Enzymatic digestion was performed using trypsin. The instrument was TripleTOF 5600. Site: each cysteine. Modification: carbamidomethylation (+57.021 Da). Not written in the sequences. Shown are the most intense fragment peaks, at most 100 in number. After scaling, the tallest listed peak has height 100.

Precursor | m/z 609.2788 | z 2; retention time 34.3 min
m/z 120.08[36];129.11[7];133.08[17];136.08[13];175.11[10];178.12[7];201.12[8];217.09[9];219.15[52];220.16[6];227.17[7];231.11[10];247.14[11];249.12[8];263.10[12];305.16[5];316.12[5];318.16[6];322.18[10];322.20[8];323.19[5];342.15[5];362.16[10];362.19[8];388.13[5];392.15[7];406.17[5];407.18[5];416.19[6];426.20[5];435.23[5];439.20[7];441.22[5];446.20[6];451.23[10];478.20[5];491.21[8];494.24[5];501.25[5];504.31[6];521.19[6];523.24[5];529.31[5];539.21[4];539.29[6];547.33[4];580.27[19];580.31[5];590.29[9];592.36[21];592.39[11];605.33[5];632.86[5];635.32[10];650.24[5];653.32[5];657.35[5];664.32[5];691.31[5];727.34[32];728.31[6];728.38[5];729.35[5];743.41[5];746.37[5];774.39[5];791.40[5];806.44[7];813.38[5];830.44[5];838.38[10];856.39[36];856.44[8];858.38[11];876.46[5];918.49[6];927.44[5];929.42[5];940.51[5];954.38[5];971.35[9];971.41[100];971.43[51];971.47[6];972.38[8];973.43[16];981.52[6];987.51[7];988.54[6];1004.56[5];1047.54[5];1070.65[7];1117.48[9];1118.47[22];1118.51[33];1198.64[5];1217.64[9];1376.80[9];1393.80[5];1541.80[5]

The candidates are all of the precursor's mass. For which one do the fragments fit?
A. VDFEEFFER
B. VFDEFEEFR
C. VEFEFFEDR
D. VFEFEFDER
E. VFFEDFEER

Candidate B. b and y ions matched in the spectrum: 5 for A, 9 for B, 1 for C, 3 for D and 4 for E.

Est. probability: 0.99
Ion assignments: 322.18 y2+; 451.23 y3+; 580.27 y4+; 727.34 y5+; 856.39 y6+; 971.41 y7+; 1118.47 y8+; 247.14 b2+; 491.21 b4+; 305.16 y2-NH3+; 838.38 y6-H2O+; 954.38 y7-NH3+; 219.15 a2+; 392.15 internal FDE; 120.08 immonium F